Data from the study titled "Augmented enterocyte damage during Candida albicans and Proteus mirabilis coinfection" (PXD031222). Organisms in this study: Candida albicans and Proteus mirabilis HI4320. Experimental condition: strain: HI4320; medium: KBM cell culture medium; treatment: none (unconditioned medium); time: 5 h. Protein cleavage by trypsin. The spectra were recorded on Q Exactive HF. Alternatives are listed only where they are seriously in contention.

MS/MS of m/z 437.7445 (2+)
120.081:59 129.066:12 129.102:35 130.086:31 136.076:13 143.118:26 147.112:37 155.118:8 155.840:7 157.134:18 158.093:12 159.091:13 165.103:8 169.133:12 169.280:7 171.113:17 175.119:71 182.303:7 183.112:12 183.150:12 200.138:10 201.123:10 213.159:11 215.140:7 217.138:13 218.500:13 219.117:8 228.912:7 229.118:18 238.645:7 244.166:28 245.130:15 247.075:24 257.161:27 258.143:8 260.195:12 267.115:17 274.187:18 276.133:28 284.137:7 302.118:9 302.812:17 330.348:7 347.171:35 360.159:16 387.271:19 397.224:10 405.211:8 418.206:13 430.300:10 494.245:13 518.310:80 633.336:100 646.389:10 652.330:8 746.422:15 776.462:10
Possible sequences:
- GAIDMIVR (confidence 0.99)
Mods: none
Chemical formula: C37H67N11O11S
Calculated monoisotopic mass: 873.4742 Da
Share of listed intensity explained: 34%
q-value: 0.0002
Protein match: Acetyl-coenzyme A carboxylase carboxyl transferase subunit beta (accD, B4EZF5)
Species: Proteus mirabilis
Measured neutral mass: 873.474 Da
Residues whose order the peaks leave open: G1-A2
Interpreted peaks: 175.119 y1+, 274.187 y2+, 387.271 y3+, 518.310 y4+, 633.336 y5+, 746.422 y6+, 129.066 b2+, 158.093 y1-NH3+, 257.161 y2-NH3+, 360.159 int. IDM